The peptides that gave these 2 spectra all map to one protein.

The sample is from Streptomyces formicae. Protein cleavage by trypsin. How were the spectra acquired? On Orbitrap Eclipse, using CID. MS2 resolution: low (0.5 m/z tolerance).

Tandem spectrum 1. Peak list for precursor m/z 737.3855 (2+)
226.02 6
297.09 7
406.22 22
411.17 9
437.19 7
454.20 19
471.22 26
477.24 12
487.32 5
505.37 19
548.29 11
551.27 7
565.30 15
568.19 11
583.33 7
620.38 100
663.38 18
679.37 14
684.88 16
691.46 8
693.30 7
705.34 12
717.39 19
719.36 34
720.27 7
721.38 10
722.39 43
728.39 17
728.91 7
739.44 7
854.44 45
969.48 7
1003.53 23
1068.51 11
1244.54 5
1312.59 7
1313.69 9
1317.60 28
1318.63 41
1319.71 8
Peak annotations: y4 (471.22), y7 (739.44), y8 (854.44), y9 (969.48), y10 (1068.51), b1 (406.22), b2 (505.37), b3 (620.38), b7 (1003.53), y4-NH3 (454.20), y7-H2O (721.38), y7-NH3 (722.39), b2-H2O (487.32), b4-H2O (717.39), a2 (477.24), p-H2O^2+ (728.39)
Peptide candidates:
1. [TMTpro]-TVDDPGNPQAR 0.99

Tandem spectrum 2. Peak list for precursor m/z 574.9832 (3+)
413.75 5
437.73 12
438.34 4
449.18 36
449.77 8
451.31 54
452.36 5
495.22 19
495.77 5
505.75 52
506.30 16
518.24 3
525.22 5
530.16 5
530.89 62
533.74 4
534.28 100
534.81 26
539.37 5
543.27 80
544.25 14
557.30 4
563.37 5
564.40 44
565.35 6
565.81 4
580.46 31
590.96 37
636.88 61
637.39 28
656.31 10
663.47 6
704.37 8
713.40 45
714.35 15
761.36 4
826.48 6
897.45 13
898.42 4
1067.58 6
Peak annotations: y5 (543.27), y6 (656.31), y7 (713.40), y9^2+ (449.18), b2 (539.37), b7^2+ (505.75), b8 (1067.58), b8^2+ (534.28), b9^2+ (590.96), b6 or y9 (897.45), y5 iso1 (544.25), y7 iso1 (714.35)
Peptide candidates:
1. [TMTpro]-SFTADALGLPDGVR 0.99

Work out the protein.
DUF4232 domain-containing protein (KY5_5273c, A0A291QF04).

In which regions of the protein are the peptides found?
TVDDPGNPQAR (111-121), SFTADALGLPDGVR (138-151).

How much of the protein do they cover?
14%, that is 25 of 173 residues.